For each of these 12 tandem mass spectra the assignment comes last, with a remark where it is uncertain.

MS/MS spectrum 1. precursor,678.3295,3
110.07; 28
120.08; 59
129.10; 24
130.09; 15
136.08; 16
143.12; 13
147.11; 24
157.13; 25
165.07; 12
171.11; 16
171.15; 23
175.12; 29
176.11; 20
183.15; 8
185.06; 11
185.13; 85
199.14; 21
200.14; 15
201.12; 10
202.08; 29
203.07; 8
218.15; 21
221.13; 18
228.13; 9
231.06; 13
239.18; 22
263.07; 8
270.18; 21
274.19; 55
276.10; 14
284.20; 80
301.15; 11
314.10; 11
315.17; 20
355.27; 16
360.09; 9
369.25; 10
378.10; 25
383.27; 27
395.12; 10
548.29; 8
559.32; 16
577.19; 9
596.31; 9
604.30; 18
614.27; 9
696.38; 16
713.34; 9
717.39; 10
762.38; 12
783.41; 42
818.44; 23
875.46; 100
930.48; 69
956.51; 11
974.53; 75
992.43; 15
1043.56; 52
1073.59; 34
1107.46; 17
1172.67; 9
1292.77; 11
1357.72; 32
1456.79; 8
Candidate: DDM(ox)QAVSNIIFSHNQVAK
Reliability: near certain, 99%
Monoisotopic mass: 2031.9684 Da
Error: -0.8 ppm
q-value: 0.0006
Species: Spodoptera frugiperda
Order not shown by the fragments: Q4-A5, S7-I9, N14-V16
What each peak is: 110.07 -> H immonium, 120.08 -> F immonium, 129.10 -> y1-H2O, 130.09 -> y1-NH3, 147.11 -> y1, 200.14 -> y2-H2O, 201.12 -> y2-NH3, 203.07 -> a2, 218.15 -> y2, 231.06 -> b2, 301.15 -> VSN internal, 314.10 -> b3-CH4SO, 315.17 -> SNI internal, 360.09 -> b3-H2O, 378.10 -> b3, 559.32 -> y5, 577.19 -> b5, 696.38 -> y6, 783.41 -> y7, 930.48 -> y8, 1043.56 -> y9, 1357.72 -> y12, 1456.79 -> y13

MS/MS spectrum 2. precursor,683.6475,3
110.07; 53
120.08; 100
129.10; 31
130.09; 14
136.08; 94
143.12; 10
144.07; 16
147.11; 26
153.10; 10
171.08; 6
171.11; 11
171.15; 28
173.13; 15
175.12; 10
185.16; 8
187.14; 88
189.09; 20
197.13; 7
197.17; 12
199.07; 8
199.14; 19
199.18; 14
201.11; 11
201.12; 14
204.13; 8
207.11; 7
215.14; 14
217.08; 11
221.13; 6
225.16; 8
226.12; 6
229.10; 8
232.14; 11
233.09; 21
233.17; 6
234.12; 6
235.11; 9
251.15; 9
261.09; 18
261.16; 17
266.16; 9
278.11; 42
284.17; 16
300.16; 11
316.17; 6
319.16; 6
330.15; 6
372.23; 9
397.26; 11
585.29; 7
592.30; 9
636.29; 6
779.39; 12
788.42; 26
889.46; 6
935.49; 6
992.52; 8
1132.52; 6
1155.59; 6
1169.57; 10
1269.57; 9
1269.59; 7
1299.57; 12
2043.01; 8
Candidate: YNFPMTC(cam)TDYM(ox)LVLHK
Reliability: toss-up, 50%
Runners-up: YNFPM(ox)TC(cam)TDYMLVLHK - long shot, 35%
Too few site-determining ions to place the modification firmly.
What each peak is (best match): 110.07 -> H immonium, 120.08 -> F immonium, 129.10 -> y1-H2O, 130.09 -> y1-NH3, 136.08 -> Y immonium, 147.11 -> y1, 261.09 -> b2-NH3, 266.16 -> y2-H2O, 278.11 -> b2, 284.17 -> y2, 330.15 -> PMT internal, 397.26 -> y3

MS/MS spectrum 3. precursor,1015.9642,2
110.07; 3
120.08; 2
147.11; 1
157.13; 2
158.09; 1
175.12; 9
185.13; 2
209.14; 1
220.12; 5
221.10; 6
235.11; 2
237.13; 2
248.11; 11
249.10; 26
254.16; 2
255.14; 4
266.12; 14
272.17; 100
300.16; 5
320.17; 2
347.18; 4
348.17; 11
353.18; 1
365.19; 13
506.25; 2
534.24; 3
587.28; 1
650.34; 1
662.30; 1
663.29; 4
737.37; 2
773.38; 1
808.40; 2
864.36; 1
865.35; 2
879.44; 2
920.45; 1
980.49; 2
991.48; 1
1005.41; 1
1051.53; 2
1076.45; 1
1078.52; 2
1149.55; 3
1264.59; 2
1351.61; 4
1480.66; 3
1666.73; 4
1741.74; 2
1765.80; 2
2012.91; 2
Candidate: QHVWESDASAFSVAEDPR
Reliability: near certain, 99%
Monoisotopic mass: 2029.9130 Da
Error: +0.4 ppm
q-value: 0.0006
Order not shown by the fragments: Q1-H2, S12-V13, A14-D16
What each peak is: 110.07 -> H immonium, 120.08 -> F immonium, 158.09 -> y1-NH3, 175.12 -> y1, 209.14 -> HV-CO internal, 235.11 -> FS internal, 237.13 -> HV internal, 248.11 -> b2-H2O, 249.10 -> b2-NH3, 254.16 -> y2-H2O, 255.14 -> y2-NH3, 266.12 -> b2, 272.17 -> y2, 300.16 -> VAE internal, 347.18 -> b3-H2O, 348.17 -> b3-NH3, 365.19 -> b3, 534.24 -> b4-NH3, 587.28 -> y5, 662.30 -> b5-H2O, 663.29 -> b5-NH3, 773.38 -> y7, 864.36 -> b7-H2O, 865.35 -> b7-NH3, 920.45 -> y8, 991.48 -> y9, 1078.52 -> y10, 1149.55 -> y11, 1264.59 -> y12, 1351.61 -> y13, 1480.66 -> y14, 1666.73 -> y15, 1741.74 -> b16-H2O, 1765.80 -> y16

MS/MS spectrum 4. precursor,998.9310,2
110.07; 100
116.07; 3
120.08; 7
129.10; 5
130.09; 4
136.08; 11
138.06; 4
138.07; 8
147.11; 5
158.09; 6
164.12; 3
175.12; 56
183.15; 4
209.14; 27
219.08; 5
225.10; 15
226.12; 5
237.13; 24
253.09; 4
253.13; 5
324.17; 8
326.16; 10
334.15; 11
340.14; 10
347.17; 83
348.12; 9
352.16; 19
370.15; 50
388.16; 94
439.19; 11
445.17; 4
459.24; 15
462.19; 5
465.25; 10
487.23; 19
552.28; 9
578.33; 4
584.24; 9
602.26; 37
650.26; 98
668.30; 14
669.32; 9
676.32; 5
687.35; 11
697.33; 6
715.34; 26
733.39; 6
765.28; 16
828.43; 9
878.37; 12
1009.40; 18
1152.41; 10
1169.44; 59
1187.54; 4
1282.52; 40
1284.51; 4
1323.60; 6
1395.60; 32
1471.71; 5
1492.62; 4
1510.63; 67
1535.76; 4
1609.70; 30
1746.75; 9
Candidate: YSHVDLIC(cam)MIDGMDGDR
Reliability: near certain, 99%
Monoisotopic mass: 1995.8489 Da
Error: -0.7 ppm
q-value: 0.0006
Order not shown by the fragments: Y1-S2, G12-M13, G15-D16
What each peak is: 110.07 -> H immonium, 136.08 -> Y immonium, 158.09 -> y1-NH3, 175.12 -> y1, 209.14 -> HV-CO internal, 225.10 -> SH internal, 237.13 -> HV internal, 324.17 -> SHV internal, 347.17 -> y3, 352.16 -> HVD internal, 370.15 -> b3-H2O, 388.16 -> b3, 439.19 -> SHVD internal, 445.17 -> y4-NH3, 459.24 -> a4, 462.19 -> y4, 465.25 -> HVDL internal, 487.23 -> b4, 584.24 -> b5-H2O, 602.26 -> b5, 650.26 -> y6, 687.35 -> a6, 697.33 -> b6-H2O, 715.34 -> b6, 765.28 -> y7, 828.43 -> b7, 878.37 -> y8, 1009.40 -> y9, 1152.41 -> y10-NH3, 1169.44 -> y10, 1282.52 -> y11, 1395.60 -> y12, 1492.62 -> y13-H2O, 1510.63 -> y13, 1609.70 -> y14, 1746.75 -> y15

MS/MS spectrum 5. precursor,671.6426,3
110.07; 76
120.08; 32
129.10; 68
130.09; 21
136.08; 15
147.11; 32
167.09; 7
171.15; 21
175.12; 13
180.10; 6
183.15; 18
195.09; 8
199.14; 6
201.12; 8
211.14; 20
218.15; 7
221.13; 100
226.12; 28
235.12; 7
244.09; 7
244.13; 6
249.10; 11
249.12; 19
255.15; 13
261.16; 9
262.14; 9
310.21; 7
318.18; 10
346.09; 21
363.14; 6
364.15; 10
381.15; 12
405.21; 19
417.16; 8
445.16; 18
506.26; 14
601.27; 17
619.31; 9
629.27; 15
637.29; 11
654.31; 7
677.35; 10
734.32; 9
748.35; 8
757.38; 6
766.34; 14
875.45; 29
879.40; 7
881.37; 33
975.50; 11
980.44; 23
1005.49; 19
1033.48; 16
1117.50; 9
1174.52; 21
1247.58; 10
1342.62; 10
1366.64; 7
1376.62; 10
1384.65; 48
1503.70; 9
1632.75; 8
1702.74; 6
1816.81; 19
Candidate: TFDQHPLGHVDEMTSGNK
Reliability: near certain, 99%
Monoisotopic mass: 2011.9058 Da
Error: +0.1 ppm
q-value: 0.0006
Order not shown by the fragments: T1-F2, Q4-H5, P6-L7
What each peak is: 110.07 -> H immonium, 120.08 -> F immonium, 129.10 -> y1-H2O, 130.09 -> y1-NH3, 147.11 -> y1, 167.09 -> GH-CO internal, 183.15 -> PL-CO internal, 195.09 -> GH internal, 211.14 -> PL internal, 221.13 -> a2, 244.09 -> DQ internal, 244.13 -> y2-NH3, 249.12 -> b2, 261.16 -> y2, 318.18 -> y3, 364.15 -> b3, 405.21 -> y4, 506.26 -> y5, 601.27 -> a5, 629.27 -> b5, 637.29 -> y6, 766.34 -> y7, 879.40 -> b8-NH3, 881.37 -> y8, 980.44 -> y9, 1005.49 -> a9, 1033.48 -> b9, 1117.50 -> y10, 1174.52 -> y11, 1247.58 -> b11, 1366.64 -> y13-H2O, 1376.62 -> b12, 1384.65 -> y13, 1503.70 -> y14-H2O, 1632.75 -> y15-NH3

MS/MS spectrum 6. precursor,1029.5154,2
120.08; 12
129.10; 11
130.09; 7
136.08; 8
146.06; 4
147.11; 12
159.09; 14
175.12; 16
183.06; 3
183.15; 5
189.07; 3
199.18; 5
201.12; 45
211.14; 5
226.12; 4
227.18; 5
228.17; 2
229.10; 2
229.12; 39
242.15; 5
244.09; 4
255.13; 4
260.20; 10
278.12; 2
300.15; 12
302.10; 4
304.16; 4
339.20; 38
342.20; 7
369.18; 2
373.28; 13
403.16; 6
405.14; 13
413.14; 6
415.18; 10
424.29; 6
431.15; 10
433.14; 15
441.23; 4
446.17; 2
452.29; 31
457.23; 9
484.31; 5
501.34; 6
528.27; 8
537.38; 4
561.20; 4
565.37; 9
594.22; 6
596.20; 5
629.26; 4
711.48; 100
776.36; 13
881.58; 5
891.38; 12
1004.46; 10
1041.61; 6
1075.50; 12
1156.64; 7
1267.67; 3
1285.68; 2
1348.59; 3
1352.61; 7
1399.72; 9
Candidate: DILDAMNEDC(cam)GIPLQLLK
Reliability: near certain, 99%
Monoisotopic mass: 2057.0173 Da
Error: -0.5 ppm
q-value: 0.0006
Order not shown by the fragments: D1-I2, A5-M6, G11-I12, P13-L14
What each peak is: 129.10 -> y1-H2O, 130.09 -> y1-NH3, 147.11 -> y1, 183.15 -> IP-CO internal, 199.18 -> IL-CO internal, 201.12 -> a2, 211.14 -> IP internal, 227.18 -> IL internal, 229.12 -> b2, 242.15 -> LQ internal, 244.09 -> NE internal, 260.20 -> y2, 300.15 -> LDA internal, 339.20 -> PLQ internal, 342.20 -> b3, 373.28 -> y3, 446.17 -> AMNE internal, 452.29 -> IPLQ internal, 457.23 -> b4, 484.31 -> y4-NH3, 501.34 -> y4, 565.37 -> PLQLL internal, 711.48 -> y6, 881.58 -> y8, 1041.61 -> y9, 1156.64 -> y10, 1267.67 -> y11-H2O, 1285.68 -> y11, 1399.72 -> y12

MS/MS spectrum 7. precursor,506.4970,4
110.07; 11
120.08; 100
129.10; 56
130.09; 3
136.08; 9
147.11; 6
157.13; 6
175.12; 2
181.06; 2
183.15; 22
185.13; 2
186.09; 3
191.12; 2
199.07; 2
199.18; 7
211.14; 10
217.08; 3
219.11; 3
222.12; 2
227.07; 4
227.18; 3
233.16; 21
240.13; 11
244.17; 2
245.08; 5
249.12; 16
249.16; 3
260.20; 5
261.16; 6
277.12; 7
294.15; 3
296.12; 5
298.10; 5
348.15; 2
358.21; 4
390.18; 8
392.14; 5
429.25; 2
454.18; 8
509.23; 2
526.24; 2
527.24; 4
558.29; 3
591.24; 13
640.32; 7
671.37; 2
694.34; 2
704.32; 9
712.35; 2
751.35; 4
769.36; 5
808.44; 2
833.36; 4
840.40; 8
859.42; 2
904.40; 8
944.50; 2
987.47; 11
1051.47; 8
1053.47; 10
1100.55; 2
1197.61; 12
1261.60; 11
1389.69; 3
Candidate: IFEDEKPIFAEIHC(cam)M(ox)K
Reliability: near certain, 99%
Monoisotopic mass: 2021.9591 Da
Error: -0.1 ppm
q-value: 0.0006
Order not shown by the fragments: I1-F2, E3-E5
What each peak is: 110.07 -> H immonium, 120.08 -> F immonium, 129.10 -> y1-H2O, 130.09 -> y1-NH3, 147.11 -> y1, 183.15 -> PI-CO internal, 191.12 -> FA-CO internal, 211.14 -> PI internal, 217.08 -> ED-CO internal, 219.11 -> FA internal, 227.07 -> ED-H2O internal, 233.16 -> a2, 245.08 -> ED internal, 261.16 -> b2, 277.12 -> y2-NH3, 294.15 -> y2, 296.12 -> y4++, 298.10 -> HC(cam) internal, 348.15 -> FAE internal, 358.21 -> PIF internal, 390.18 -> y3-CH4SO, 392.14 -> FED internal, 429.25 -> PIFA internal, 454.18 -> y3, 526.24 -> y8++, 527.24 -> y4-CH4SO, 558.29 -> PIFAE internal, 591.24 -> y4, 640.32 -> y5-CH4SO, 671.37 -> PIFAEI internal, 704.32 -> y5, 751.35 -> y12-NH3++, 769.36 -> y6-CH4SO, 833.36 -> y6, 840.40 -> y7-CH4SO, 859.42 -> b7, 904.40 -> y7, 987.47 -> y8-CH4SO, 1051.47 -> y8, 1100.55 -> y9-CH4SO, 1197.61 -> y10-CH4SO, 1261.60 -> y10, 1389.69 -> y11

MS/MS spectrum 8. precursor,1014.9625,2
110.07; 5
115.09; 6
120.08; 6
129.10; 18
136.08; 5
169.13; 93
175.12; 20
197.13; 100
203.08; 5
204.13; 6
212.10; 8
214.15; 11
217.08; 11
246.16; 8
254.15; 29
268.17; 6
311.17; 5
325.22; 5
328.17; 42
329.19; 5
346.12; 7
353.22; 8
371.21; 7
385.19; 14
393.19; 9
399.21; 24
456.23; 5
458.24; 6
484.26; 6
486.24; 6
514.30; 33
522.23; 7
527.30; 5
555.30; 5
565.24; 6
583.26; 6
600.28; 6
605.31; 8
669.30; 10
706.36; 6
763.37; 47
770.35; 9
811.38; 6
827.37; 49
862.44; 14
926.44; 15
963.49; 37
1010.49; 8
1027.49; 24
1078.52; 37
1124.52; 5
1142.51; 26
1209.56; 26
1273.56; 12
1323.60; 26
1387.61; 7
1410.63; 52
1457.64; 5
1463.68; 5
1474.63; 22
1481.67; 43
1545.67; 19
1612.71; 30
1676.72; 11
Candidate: GVPVMASNMDTVGTFEM(ox)AR
Reliability: near certain, 99%
Monoisotopic mass: 2027.9115 Da
Error: -0.5 ppm
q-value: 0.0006
Order not shown by the fragments: G1-P3
What each peak is: 120.08 -> F immonium, 129.10 -> a2, 175.12 -> y1, 246.16 -> y2, 254.15 -> b3, 325.22 -> a4, 328.17 -> PVM internal, 329.19 -> y3-CH4SO, 353.22 -> b4, 393.19 -> y3, 399.21 -> PVMA internal, 458.24 -> y4-CH4SO, 484.26 -> b5, 486.24 -> PVMAS internal, 522.23 -> y4, 600.28 -> PVMASN internal, 605.31 -> y5-CH4SO, 669.30 -> y5, 706.36 -> y6-CH4SO, 763.37 -> y7-CH4SO, 770.35 -> y6, 827.37 -> y7, 862.44 -> y8-CH4SO, 926.44 -> y8, 963.49 -> y9-CH4SO, 1027.49 -> y9, 1078.52 -> y10-CH4SO, 1142.51 -> y10, 1209.56 -> y11-CH4SO, 1273.56 -> y11, 1323.60 -> y12-CH4SO, 1387.61 -> y12, 1410.63 -> y13-CH4SO, 1474.63 -> y13, 1481.67 -> y14-CH4SO, 1545.67 -> y14, 1612.71 -> y15-CH4SO, 1676.72 -> y15

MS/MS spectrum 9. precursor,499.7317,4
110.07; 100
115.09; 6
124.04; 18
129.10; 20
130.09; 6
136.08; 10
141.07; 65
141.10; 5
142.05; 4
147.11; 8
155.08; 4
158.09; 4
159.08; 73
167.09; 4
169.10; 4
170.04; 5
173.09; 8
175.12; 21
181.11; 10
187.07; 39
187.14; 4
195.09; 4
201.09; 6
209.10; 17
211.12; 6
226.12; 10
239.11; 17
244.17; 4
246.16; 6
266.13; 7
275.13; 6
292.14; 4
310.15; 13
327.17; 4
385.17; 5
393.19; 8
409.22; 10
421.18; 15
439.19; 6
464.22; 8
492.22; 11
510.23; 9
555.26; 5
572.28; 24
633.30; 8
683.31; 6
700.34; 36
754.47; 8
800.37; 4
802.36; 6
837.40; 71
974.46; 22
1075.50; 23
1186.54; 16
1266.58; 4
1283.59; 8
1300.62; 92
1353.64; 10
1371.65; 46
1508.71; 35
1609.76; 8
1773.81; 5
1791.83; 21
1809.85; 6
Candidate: GEEATHAPQTHHQYYAR
Reliability: near certain, 99%
Monoisotopic mass: 1994.8983 Da
Error: -0.3 ppm
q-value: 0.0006
Order not shown by the fragments: G1-E2, E3-A4, P8-Q9
What each peak is: 110.07 -> H immonium, 136.08 -> Y immonium, 141.10 -> AP-CO internal, 155.08 -> AT-H2O internal, 158.09 -> y1-NH3, 159.08 -> a2, 169.10 -> AP internal, 173.09 -> AT internal, 175.12 -> y1, 181.11 -> HA-CO internal, 187.07 -> b2, 201.09 -> EA internal, 209.10 -> HA internal, 211.12 -> TH-CO internal, 226.12 -> PQ internal, 239.11 -> TH internal, 246.16 -> y2, 266.13 -> HQ internal, 275.13 -> HH internal, 292.14 -> ATH-H2O internal, 310.15 -> ATH internal, 327.17 -> PQT internal, 409.22 -> y3, 439.19 -> EATH internal, 464.22 -> PQTH internal, 572.28 -> y4, 683.31 -> y5-NH3, 700.34 -> y5, 837.40 -> y6, 974.46 -> y7, 1075.50 -> y8, 1186.54 -> y9-NH3, 1283.59 -> y10-NH3, 1300.62 -> y10, 1353.64 -> y11-H2O, 1371.65 -> y11, 1508.71 -> y12, 1609.76 -> y13, 1791.83 -> y15-H2O, 1809.85 -> y15

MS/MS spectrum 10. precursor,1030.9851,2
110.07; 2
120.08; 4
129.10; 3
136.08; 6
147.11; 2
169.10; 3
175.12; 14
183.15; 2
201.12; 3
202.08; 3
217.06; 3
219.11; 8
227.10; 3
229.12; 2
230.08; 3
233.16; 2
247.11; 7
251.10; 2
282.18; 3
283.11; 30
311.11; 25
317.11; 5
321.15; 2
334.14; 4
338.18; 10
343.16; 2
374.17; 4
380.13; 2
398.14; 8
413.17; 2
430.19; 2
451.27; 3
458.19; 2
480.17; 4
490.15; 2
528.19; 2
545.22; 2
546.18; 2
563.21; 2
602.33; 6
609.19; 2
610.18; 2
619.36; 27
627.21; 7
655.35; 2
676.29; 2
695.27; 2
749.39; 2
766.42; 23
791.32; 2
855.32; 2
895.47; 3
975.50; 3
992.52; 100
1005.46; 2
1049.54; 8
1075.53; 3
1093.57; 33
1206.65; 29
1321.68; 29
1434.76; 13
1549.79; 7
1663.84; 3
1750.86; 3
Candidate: M(ox)YSNDLDLTPEFPAIYR
Reliability: near certain, 99%
Monoisotopic mass: 2059.9561 Da
Error: -0.2 ppm
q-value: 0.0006
Order not shown by the fragments: M1-Y2, P13-A14
What each peak is: 120.08 -> F immonium, 136.08 -> Y immonium, 169.10 -> PA internal, 175.12 -> y1, 201.12 -> DL-CO internal, 202.08 -> SN internal, 227.10 -> PE internal, 229.12 -> DL internal, 230.08 -> ND internal, 247.11 -> b2-CH4SO, 251.10 -> YS internal, 282.18 -> PAI internal, 283.11 -> a2, 311.11 -> b2, 317.11 -> SND internal, 321.15 -> y2-NH3, 334.14 -> b3-CH4SO, 338.18 -> y2, 343.16 -> NDL internal, 374.17 -> PEF internal, 380.13 -> b3-H2O, 398.14 -> b3, 430.19 -> SNDL internal, 451.27 -> y3, 458.19 -> NDLD internal, 480.17 -> YSND internal, 563.21 -> b5-CH4SO, 602.33 -> y5-NH3, 609.19 -> b5-H2O, 610.18 -> b5-NH3, 619.36 -> y5, 627.21 -> b5, 676.29 -> b6-CH4SO, 749.39 -> y6-NH3, 766.42 -> y6, 791.32 -> b7-CH4SO, 855.32 -> b7, 895.47 -> y7, 975.50 -> y8-NH3, 992.52 -> y8, 1093.57 -> y9, 1206.65 -> y10, 1321.68 -> y11, 1434.76 -> y12, 1549.79 -> y13, 1663.84 -> y14, 1750.86 -> y15

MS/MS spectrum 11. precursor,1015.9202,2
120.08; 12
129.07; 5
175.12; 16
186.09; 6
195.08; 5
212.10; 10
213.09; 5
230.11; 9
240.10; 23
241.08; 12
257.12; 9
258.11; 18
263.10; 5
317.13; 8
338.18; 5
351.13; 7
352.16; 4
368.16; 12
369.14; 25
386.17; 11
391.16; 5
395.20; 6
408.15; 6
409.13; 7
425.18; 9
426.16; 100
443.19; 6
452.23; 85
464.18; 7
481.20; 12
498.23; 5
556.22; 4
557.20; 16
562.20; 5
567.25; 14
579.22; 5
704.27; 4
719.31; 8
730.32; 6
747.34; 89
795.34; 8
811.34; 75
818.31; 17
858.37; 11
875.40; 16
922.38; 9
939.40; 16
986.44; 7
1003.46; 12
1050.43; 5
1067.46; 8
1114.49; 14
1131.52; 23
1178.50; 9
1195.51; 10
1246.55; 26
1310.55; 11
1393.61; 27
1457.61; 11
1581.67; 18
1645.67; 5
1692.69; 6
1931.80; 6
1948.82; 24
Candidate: QEQGMFDQQQPM(ox)DGGYR
Reliability: near certain, 99%
Monoisotopic mass: 2029.8258 Da
Error: +0.0 ppm
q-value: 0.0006
Order not shown by the fragments: Q1-E2, P11-M12
What each peak is: 120.08 -> F immonium, 175.12 -> y1, 186.09 -> QG internal, 230.11 -> a2, 240.10 -> b2-H2O, 241.08 -> b2-NH3, 257.12 -> QQ internal, 258.11 -> b2, 263.10 -> FD internal, 317.13 -> QGM internal, 338.18 -> y2, 368.16 -> b3-H2O, 369.14 -> b3-NH3, 386.17 -> b3, 391.16 -> FDQ internal, 395.20 -> y3, 425.18 -> b4-H2O, 426.16 -> b4-NH3, 443.19 -> b4, 452.23 -> y4, 556.22 -> b5-H2O, 557.20 -> b5-NH3, 567.25 -> y5, 704.27 -> b6-NH3, 747.34 -> y7-CH4SO, 811.34 -> y7, 818.31 -> b7-H2O, 875.40 -> y8-CH4SO, 922.38 -> y8-NH3, 939.40 -> y8, 1003.46 -> y9-CH4SO, 1050.43 -> y9-NH3, 1067.46 -> y9, 1131.52 -> y10-CH4SO, 1178.50 -> y10-NH3, 1195.51 -> y10, 1246.55 -> y11-CH4SO, 1310.55 -> y11, 1393.61 -> y12-CH4SO, 1457.61 -> y12, 1581.67 -> y14-CH4SO, 1645.67 -> y14

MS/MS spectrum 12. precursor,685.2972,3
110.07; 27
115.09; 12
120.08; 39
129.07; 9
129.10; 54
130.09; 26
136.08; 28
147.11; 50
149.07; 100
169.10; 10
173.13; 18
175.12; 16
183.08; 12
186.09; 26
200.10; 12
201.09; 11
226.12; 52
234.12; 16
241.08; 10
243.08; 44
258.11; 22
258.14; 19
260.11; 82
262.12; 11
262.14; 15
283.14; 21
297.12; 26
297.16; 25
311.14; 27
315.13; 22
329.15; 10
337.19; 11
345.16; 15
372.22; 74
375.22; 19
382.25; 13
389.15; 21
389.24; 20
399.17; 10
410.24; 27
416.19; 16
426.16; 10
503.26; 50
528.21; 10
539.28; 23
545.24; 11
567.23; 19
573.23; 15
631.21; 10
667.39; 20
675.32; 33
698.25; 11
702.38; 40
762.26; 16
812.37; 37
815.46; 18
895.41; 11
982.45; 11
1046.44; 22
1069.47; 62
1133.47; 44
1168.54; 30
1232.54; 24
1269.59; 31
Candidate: MQEANFTVSSM(ox)HGDMPQK
Reliability: near certain, 99%
Monoisotopic mass: 2052.8703 Da
Error: -0.3 ppm
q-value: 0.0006
Order not shown by the fragments: M1-Q2, A4-T7, S10-M11, G13-D14, P16-Q17
What each peak is: 110.07 -> H immonium, 120.08 -> F immonium, 129.10 -> y1-H2O, 130.09 -> y1-NH3, 147.11 -> y1, 243.08 -> b2-NH3, 258.14 -> y2-NH3, 260.11 -> b2, 297.12 -> EAN-H2O internal, 315.13 -> EAN internal, 329.15 -> QEA internal, 372.22 -> y3, 389.15 -> b3, 503.26 -> y4, 567.23 -> y10++, 675.32 -> y6, 812.37 -> y7, 895.41 -> y8-CH4SO, 982.45 -> y9-CH4SO, 1046.44 -> y9, 1069.47 -> y10-CH4SO, 1133.47 -> y10, 1168.54 -> y11-CH4SO, 1232.54 -> y11, 1269.59 -> y12-CH4SO

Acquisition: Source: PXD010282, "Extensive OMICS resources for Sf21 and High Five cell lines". The study covers Spodoptera frugiperda and Trichoplusia ni. The protease here was trypsin. Fragment m/z values are singly charged equivalents where a charge could be assigned, and as recorded otherwise.